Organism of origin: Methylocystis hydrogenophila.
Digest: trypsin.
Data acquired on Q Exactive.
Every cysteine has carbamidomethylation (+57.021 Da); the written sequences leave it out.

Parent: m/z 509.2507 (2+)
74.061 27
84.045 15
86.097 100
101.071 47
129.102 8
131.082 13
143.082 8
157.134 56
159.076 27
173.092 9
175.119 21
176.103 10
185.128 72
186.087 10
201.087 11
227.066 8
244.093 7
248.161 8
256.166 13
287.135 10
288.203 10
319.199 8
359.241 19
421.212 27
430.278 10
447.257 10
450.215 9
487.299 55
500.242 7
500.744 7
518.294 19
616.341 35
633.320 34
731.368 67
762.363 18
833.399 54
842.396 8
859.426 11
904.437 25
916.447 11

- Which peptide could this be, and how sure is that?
  * TGQDEGAALR - 99%

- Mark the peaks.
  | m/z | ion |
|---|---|
| 74.061 | a(1) |
| 84.045 | immonium E-H2O |
| 86.097 | immonium L/I |
| 101.071 | immonium Q |
| 131.082 | a(2) |
| 143.082 | int(AA) |
| 157.134 | int(AL-CO) |
| 159.076 | b(2) |
| 175.119 | y(1) |
| 185.128 | int(AL) |
| 186.087 | int(GQ) |
| 244.093 | int(QD) |
| 256.166 | int(AAL) |
| 287.135 | b(3) |
| 288.203 | y(2) |
| 359.241 | y(3) |
| 421.212 | y(8)-H2O 2+ |
| 430.278 | y(4) |
| 450.215 | y(9)-NH3 2+ |
| 487.299 | y(5) |
| 500.242 | precursor-H2O 2+ |
| 500.744 | precursor-H2O 2+ 13C |
| 616.341 | y(6) |
| 731.368 | y(7) |
| 842.396 | y(8)-NH3 |
| 859.426 | y(8) |
| 916.447 | y(9) |

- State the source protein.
  UDP-glucose 6-dehydrogenase (F7D13_09635, A0ABX6EIL1, Methylocystis rosea), residues 274 to 283; the same sequence is also encoded elsewhere (other genes: 1).

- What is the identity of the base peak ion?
  The peak at m/z 86.097 belongs to immonium L/I, i.e. the immonium ion of leucine or isoleucine.

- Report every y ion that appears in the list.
  y1, y2, y3, y4, y5, y6, y7, y8 and y9.